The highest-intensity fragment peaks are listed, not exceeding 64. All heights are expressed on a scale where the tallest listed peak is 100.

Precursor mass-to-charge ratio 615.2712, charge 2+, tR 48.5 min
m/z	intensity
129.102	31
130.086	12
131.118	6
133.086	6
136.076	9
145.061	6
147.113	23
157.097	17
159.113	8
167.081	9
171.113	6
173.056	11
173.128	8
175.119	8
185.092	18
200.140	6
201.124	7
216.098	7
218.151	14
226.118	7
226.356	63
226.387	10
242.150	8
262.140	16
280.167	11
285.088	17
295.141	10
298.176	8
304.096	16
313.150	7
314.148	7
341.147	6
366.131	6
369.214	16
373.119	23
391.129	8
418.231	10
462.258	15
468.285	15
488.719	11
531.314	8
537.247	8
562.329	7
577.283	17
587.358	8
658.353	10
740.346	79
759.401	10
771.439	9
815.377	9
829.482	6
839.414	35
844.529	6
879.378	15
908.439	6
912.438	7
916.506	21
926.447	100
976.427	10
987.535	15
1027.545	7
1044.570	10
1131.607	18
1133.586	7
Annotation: y(1)-H2O at 129.102 | y(1)-NH3 at 130.086 | immonium Y at 136.076 | a(2) at 145.061 | y(1) at 147.113 | b(2) at 173.056 | internal SL-CO at 173.128 | internal SL at 201.124 | y(2) at 262.140 | b(3) at 304.096 | internal YDS at 366.131 | b(4)-H2O at 373.119 | b(4) at 391.129 | y(4) at 462.258 | y(5) at 577.283 | y(6) at 740.346 | y(7) at 839.414 | y(8)-H2O at 908.439 | y(8) at 926.447
Peptide candidates:
1. DGMSVYDSLDK	0.99
Modifications: none
Matched intensity: 46%
Backbone bonds with an ion: 8 of 10
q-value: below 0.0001
Source protein: Serine/threonine-protein kinase A-Raf (ARAF, P10398)
Protein positions: 37-47
Protein's organism: Homo sapiens
Measured neutral mass: 1228.528 Da
Residues the ladder does not order: D1-G2, S8-L9

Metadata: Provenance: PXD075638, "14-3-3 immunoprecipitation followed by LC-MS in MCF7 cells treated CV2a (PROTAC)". Taxon: Homo sapiens. The study tests whether a molecular glue-based PROTAC (CV2a), linking a 14-3-3/ERα stabilizer to a VHL ligand, stabilizes the 14-3-3/ERα complex in cells. MCF7 cells were treated with vehicle (DMSO) or 10 µM CV2a for 6 or 24 h, and endogenous 14-3-3 was immunoprecipitated and its interactors were profiled by label-free LC-MS/MS. Sample details: strain: MCF7; material: cells; extract: pan-14-3-3 immunoprecipitation. Protein digestion was performed with trypsin. Which instrument and fragmentation? Orbitrap Exploris 480 and HCD.